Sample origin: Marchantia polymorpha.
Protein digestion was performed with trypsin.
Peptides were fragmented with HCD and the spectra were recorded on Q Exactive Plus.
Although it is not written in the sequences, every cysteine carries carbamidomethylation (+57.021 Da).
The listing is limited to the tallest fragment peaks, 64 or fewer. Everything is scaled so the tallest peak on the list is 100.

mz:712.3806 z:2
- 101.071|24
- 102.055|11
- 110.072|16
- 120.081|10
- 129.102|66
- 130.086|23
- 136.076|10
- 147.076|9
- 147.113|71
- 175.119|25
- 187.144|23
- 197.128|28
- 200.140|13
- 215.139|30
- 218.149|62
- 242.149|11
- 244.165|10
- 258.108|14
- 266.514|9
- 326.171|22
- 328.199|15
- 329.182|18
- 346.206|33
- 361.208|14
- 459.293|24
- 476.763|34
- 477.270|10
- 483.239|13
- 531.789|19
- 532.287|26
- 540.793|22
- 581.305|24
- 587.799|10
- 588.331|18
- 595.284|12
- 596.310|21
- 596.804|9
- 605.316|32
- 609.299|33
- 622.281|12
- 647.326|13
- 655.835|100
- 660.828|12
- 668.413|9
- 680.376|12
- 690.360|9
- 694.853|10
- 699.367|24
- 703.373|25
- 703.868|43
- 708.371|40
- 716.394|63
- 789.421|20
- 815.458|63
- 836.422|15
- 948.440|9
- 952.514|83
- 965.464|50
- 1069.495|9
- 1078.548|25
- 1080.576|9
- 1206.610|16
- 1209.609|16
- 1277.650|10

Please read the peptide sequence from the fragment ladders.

A neutral mass of 1422.747 Da follows from the precursor at m/z 712.3806 with charge 2+.

In the y series, reading runs from the C-terminus and begins at water plus a proton (19.018):
y1 147.113: +128.095 = K
y2 218.149: +71.036 = A
y3 346.206: +128.057 = Q
y4 459.293: +113.087 = L/I
y5 588.331: +129.038 = E
y6 716.394: +128.063 = Q
y7 815.458: +99.064 = V
y8 952.514: +137.056 = H
y9 1080.576: +128.062 = Q
y10 1209.609: +129.033 = E
From the last y ion to the intact peptide (MH+): 214.14 = a mass that would fit L/I + T

b series, N-terminal end first, starting from the mass of a proton (1.007):
b2 215.139: +214.132 = a mass that would fit L/I + T
b ion 609.299: +394.160 = an unassigned stretch
b ion 708.371: +99.072 = V
b ion 836.422: +128.051 = Q
b ion 965.464: +129.042 = E
b ion 1078.548: +113.084 = L/I
b ion 1206.610: +128.062 = Q
b ion 1277.650: +71.040 = A
Last b ion to MH+ minus water: 128.09 = K

Reading, N- to C-terminus: [gap 214.132]EQHVQELQAK (unresolved stretches are given as masses). Leu and Ile weigh the same, so both are written L.

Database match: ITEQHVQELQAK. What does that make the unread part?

The gap of 214.132 is IT, calculated 214.132.
Its calculated mass is 1422.747 Da, and the precursor gives 1422.747.

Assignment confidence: very high
Annotated peaks: 101.071 imm Q; 102.055 imm E; 110.072 imm H; 129.102 y1-H2O; 130.086 y1-NH3; 147.113 y1; 187.144 a2; 197.128 b2-H2O; 200.140 y2-H2O; 215.139 b2; 218.149 y2; 242.149 int(LQ); 258.108 int(EQ); 326.171 b3-H2O; 328.199 y3-H2O; 329.182 y3-NH3; 346.206 y3; 459.293 y4; 476.763 y8 2+; 483.239 b8 2+; 531.789 y9-H2O 2+; 532.287 y9-NH3 2+; 540.793 y9 2+; 581.305 a5; 588.331 y5; 596.310 y10-H2O 2+; 596.804 y10-NH3 2+; 605.316 y10 2+; 609.299 b5; 647.326 y11-NH3 2+; 655.835 y11 2+; 690.360 b6-H2O; 699.367 y6-NH3; 703.373 prec-H2O 2+; 703.868 prec-NH3 2+; 708.371 b6; 716.394 y6; 815.458 y7; 836.422 b7; 948.440 b8-NH3; 952.514 y8; 965.464 b8; 1078.548 b9; 1080.576 y9; 1206.610 b10; 1209.609 y10; 1277.650 b11